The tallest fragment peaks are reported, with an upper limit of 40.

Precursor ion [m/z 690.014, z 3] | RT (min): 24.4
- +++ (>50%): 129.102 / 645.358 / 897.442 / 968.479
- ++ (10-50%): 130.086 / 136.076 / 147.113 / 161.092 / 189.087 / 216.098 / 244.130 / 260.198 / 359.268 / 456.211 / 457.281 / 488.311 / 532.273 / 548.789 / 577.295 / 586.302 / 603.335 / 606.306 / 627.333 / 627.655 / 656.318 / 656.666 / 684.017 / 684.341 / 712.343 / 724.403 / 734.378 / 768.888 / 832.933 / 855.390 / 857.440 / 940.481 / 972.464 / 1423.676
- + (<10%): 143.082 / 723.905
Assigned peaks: 129.102: y1-H2O; 130.086: y1-NH3; 136.076: Y immonium; 147.113: y1; 161.092: a2; 189.087: b2; 216.098: int. SQ; 244.130: int. DK; 260.198: y2; 359.268: y3; 456.211: int. PDDK; 457.281: int. SQKL; 488.311: y4; 532.273: b5; 548.789: y9++; 577.295: b11-H2O++; 586.302: b11++; 603.335: y5; 606.306: y10++; 645.358: b6; 684.017: p-H2O+++; 684.341: p-NH3+++; 712.343: y12++; 724.403: b7-H2O; 734.378: y6; 768.888: y13++; 832.933: y14++; 855.390: b15++; 857.440: b8; 897.442: y7; 940.481: y16++; 968.479: y8; 972.464: b9; 1423.676: y12
Suggested sequence: TSSQKLPDDKAYMDEVLK [99%]
Mods: none
Explained intensity: 91%
Measured neutral mass: 2067.020 Da

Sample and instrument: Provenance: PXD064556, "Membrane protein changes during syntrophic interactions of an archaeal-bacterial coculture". Organisms in this study: Nitratidesulfovibrio vulgaris str. Hildenborough and Methanococcus maripaludis S2. Sample conditions: treatment: monoculture; material: whole cells; medium: CCMA medium, anaerobic, 37 °C; time: stationary phase. Protein digestion was performed with trypsin. Fragment spectra were generated by HCD and measured on Orbitrap Exploris 480.